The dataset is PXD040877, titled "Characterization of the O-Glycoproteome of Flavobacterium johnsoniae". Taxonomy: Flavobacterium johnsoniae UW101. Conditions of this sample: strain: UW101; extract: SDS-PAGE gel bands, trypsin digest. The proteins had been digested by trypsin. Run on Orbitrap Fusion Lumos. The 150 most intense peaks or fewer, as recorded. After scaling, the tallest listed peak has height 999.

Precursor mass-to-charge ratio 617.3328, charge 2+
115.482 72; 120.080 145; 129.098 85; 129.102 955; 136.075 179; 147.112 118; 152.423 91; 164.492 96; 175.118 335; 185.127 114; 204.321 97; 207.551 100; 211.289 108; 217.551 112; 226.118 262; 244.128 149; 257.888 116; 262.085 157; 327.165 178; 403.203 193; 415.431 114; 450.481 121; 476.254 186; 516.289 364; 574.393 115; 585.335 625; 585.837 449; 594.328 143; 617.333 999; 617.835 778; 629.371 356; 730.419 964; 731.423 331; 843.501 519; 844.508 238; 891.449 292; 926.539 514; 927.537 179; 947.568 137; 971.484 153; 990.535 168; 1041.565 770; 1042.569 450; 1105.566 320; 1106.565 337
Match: KDM[Oxidation]ITLLNNR (0.99)
Formula: C51H92N16O17S; Precursor error: -3.0 ppm; Cleavages seen: 8 of 9; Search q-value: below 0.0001; Species: Flavobacterium johnsoniae; Precursor neutral mass: 1232.651 Da; Stretches of unproven order: none
Assignments: y1 (175.118); b2-18 (226.118); b2 (244.128); b3-64 (327.165); y3 (403.203); y4 (516.289); p-64^2+ (585.335); p-64^2+ iso1 (585.837); p^2+ (617.333); p^2+ iso1 (617.835); y5 (629.371); y6 (730.419); y6 iso1 (731.423); y7 (843.501); y7 iso1 (844.508); y8-64 (926.539); y8-64 iso1 (927.537); y8 (990.535); y9-64 (1041.565); y9-64 iso1 (1042.569); y9 (1105.566); y9 iso1 (1106.565)